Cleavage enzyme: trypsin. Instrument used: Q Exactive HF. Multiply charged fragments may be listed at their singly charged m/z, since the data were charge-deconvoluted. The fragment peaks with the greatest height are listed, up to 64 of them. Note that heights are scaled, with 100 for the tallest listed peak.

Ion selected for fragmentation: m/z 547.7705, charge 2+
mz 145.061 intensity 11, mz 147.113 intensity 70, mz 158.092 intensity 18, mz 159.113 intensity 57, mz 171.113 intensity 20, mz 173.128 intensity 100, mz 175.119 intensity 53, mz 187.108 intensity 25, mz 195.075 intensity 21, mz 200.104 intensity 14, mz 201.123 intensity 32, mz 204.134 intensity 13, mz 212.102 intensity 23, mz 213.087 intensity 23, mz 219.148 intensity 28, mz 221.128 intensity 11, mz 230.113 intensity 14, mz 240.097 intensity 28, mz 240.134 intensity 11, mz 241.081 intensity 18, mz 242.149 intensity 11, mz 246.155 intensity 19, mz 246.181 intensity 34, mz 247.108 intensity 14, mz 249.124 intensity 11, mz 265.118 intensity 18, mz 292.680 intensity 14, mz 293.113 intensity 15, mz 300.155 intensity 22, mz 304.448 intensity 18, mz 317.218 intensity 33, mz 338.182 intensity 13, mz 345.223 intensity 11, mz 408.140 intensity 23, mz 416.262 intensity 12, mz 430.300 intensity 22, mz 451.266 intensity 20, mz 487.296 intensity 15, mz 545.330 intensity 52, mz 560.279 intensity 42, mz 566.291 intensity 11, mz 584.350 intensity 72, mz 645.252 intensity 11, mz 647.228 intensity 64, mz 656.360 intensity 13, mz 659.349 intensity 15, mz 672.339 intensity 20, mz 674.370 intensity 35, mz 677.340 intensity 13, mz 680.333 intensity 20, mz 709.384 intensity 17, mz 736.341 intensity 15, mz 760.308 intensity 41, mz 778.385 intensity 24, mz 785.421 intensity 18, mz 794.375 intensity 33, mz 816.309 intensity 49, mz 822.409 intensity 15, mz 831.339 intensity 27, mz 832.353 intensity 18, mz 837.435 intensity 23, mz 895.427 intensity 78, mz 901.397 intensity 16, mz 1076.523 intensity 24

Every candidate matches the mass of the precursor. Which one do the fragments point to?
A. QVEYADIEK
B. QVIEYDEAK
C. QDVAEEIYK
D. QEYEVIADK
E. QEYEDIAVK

E, sequence QEYEDIAVK.

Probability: 99%
Annotated peaks: y(1) at 147.11; a(2) at 230.11; b(2)-18 at 240.10; b(2)-17 at 241.08; y(2) at 246.18; int DIA at 300.16; y(3) at 317.22; int YED at 408.14; y(4) at 430.30; y(5) at 545.33; b(5)-18 at 647.23; y(6)-18 at 656.36; y(6) at 674.37; b(6)-18 at 760.31; y(7) at 837.44